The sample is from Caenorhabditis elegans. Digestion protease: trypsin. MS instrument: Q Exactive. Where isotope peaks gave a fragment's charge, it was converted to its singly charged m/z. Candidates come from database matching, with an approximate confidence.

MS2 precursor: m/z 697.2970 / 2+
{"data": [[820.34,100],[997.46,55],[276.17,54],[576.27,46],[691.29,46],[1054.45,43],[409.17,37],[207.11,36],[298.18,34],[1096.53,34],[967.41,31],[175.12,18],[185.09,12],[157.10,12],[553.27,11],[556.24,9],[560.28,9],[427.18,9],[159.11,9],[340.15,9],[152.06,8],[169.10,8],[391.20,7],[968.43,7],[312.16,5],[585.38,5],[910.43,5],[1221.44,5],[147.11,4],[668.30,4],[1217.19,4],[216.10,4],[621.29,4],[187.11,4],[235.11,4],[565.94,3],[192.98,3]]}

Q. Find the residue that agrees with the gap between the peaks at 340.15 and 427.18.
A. The interval measures 87.03 and matches serine (S), residue mass 87.03.

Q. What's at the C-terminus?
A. The residue is arginine (R).

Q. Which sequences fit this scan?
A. [Gln->pyro-Glu]-QEVSFEDGQDTR
Reliability: secure
Other candidates: none in contention

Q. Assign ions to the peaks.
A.
| m/z | ion |
|---|---|
| 175.12 | y1 |
| 276.17 | y2 |
| 391.20 | y3 |
| 576.27 | y5 |
| 691.29 | y6 |
| 820.34 | y7 |
| 967.41 | y8 |
| 1054.45 | y9 |
| 340.15 | b3 |
| 427.18 | b4 |
| 409.17 | b4-H2O |
| 556.24 | b5-H2O |
| 312.16 | a3 |
| 159.11 | internal VS-CO |
| 169.10 | internal VS-H2O |
| 187.11 | internal VS |
| 207.11 | internal SF-CO |
| 235.11 | internal SF |

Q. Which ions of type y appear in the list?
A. y1, y2, y3, y5, y6, y7, y8 and y9.

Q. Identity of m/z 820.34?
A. m/z 820.34 is labelled y7, which refers to the last 7 residues (EDGQDTR), charge 1+.

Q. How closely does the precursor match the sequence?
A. Error in ppm: +0.1 (calculated m/z 697.2970).

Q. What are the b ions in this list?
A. b3 and b4.